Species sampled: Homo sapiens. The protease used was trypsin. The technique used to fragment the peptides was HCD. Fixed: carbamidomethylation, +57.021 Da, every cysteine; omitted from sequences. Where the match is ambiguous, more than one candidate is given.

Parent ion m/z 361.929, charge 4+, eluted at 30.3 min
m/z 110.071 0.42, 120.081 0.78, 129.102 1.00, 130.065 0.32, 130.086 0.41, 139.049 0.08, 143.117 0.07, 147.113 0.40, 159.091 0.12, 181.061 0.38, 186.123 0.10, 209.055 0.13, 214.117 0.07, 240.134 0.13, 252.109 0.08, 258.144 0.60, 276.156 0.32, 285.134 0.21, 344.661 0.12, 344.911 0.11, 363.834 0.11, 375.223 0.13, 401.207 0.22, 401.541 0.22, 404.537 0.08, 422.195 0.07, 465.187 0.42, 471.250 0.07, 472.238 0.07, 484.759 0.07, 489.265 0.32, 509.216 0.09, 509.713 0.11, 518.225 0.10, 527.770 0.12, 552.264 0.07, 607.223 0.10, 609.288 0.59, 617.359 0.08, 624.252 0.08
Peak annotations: 129.102 y1-H2O; 120.081 immonium F; 258.144 y2-H2O; 110.071 immonium H; 130.086 y1-NH3; 147.113 y1; 276.156 y2; 489.265 y4; 401.541 y9 3+ iso1; 401.207 y9 3+; 285.134 int. FH; 375.223 y3; 159.091 immonium W; 527.770 y8 2+; 186.123 int. NV-CO; 617.359 y5; 624.252 b5-H2O; 252.109 int. HN; 472.238 y4-NH3; 214.117 int. NV; 471.250 y4-H2O
Hits: {"ENFHNWKNVEK": "firm"}
Modified residues: none
Chemical formula: C65H93N19O19
Bonds covered: 7 of 10
From protein: dTDP-D-glucose 4,6-dehydratase (TGDS, O95455)
Protein positions: 333-343
Residues whose order the peaks leave open: E1-N2, H4-W6